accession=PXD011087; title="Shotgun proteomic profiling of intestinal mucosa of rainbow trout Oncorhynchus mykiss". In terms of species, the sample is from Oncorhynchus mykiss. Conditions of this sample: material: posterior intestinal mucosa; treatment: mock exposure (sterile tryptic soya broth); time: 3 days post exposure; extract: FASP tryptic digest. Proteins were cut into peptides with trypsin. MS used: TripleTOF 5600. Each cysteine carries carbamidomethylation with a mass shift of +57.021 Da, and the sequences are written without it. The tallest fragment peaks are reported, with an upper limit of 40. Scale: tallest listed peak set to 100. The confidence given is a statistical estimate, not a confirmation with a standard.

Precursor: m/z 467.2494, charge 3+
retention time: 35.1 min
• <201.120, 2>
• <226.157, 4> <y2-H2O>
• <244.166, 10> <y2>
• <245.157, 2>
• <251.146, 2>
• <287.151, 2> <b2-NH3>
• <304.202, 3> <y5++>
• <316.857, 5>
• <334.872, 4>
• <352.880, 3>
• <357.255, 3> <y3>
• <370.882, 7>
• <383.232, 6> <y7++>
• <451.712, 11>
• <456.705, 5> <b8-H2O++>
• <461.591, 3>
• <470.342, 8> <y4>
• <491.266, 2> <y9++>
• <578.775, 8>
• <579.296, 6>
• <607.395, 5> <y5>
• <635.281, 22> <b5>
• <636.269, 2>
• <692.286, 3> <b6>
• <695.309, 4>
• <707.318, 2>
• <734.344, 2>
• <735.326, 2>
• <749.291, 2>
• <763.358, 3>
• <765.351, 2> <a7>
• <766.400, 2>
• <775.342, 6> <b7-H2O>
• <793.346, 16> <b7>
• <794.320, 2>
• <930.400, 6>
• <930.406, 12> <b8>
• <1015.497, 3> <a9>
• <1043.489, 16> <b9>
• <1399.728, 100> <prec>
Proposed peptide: FRDTDGTHLLPK (confidence 0.99)
Mods: none; Formula: C62H98N18O19; Precursor mass error: +0.6 ppm; Intensity explained: 74%; Bonds covered: 7 of 11; Taxon: Oncorhynchus mykiss; Observed mass: 1398.726 Da; Residues whose order the peaks leave open: F1-D3, T4-D5, P11-K12